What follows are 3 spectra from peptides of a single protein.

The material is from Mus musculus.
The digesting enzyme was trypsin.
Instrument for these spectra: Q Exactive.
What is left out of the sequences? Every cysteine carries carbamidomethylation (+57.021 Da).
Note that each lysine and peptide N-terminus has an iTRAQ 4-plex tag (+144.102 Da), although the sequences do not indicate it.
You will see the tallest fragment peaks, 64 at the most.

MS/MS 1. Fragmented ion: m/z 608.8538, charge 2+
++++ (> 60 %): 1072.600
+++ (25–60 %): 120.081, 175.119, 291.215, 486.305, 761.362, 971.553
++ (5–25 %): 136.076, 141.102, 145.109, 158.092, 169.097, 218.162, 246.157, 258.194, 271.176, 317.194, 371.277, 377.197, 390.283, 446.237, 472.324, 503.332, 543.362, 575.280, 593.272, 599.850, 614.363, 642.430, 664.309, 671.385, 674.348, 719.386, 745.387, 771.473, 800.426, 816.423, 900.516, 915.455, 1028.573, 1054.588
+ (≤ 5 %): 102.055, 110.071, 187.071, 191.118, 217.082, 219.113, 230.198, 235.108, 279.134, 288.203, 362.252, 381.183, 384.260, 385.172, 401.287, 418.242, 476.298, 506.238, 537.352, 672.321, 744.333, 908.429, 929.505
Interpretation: TAEEVAALIR, 99%
Fragment annotation:
102.06: imm E
145.11: intact tag
158.09: y1-NH3
175.12: y1
218.16: a1
246.16: b1
271.18: y2-NH3
288.20: y2
317.19: b2
384.26: y3-NH3
401.29: y3
418.24: a3
446.24: b3
472.32: y4
543.36: y5
575.28: b4
599.85: parent-H2O++
642.43: y6
674.35: b5
745.39: b6
771.47: y7
816.42: b7
900.52: y8
929.51: b8
971.55: y9

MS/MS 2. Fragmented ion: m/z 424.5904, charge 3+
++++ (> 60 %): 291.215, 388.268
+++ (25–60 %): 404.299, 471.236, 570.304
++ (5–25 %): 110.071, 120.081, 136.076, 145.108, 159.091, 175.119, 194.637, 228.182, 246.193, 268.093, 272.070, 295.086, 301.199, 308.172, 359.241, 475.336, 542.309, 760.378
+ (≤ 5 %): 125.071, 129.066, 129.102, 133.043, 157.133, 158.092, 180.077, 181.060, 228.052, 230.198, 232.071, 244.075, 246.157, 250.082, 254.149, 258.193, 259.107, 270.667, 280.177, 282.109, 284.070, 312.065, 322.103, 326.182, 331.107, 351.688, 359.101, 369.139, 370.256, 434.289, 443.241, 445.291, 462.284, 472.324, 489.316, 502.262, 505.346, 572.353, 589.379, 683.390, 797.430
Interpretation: YYVLNALK, 99%
Fragment annotation:
136.08: imm Y
145.11: intact tag
280.18: a1
291.22: y1
308.17: b1
404.30: y2
443.24: a2
471.24: b2
475.34: y3
542.31: a3
570.30: b3
572.35: y4-NH3
589.38: y4
683.39: b4
797.43: b5

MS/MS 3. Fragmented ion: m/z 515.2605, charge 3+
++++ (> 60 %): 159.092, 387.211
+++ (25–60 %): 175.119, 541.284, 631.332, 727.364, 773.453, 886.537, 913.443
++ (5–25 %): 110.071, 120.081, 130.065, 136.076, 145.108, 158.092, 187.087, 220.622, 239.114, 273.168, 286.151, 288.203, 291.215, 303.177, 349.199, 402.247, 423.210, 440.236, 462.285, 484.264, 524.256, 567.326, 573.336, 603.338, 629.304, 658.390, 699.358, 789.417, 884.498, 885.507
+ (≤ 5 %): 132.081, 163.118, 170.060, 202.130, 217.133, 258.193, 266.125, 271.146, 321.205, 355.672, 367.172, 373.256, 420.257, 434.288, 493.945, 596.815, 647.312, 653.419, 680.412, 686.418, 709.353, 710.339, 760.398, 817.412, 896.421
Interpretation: QNPFWWTHQR, 99%
Fragment annotation:
110.07: imm H
120.08: imm F
145.11: intact tag
158.09: y1-NH3
159.09: imm W
175.12: y1
220.62: y3++
239.11: int. TH
266.13: int. HQ
271.15: y4++
273.17: b1
286.15: y2-NH3
303.18: y2
355.67: y5-NH3++
367.17: int. THQ
387.21: b2
423.21: y3-NH3
440.24: y3
484.26: b3
524.26: y4-NH3
541.28: y4
603.34: a4
631.33: b4
709.35: y5-H2O
710.34: y5-NH3
727.36: y5
789.42: a5
817.41: b5
896.42: y6-NH3
913.44: y6

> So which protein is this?
Pre-mRNA-processing-splicing factor 8 (Prpf8, Q99PV0).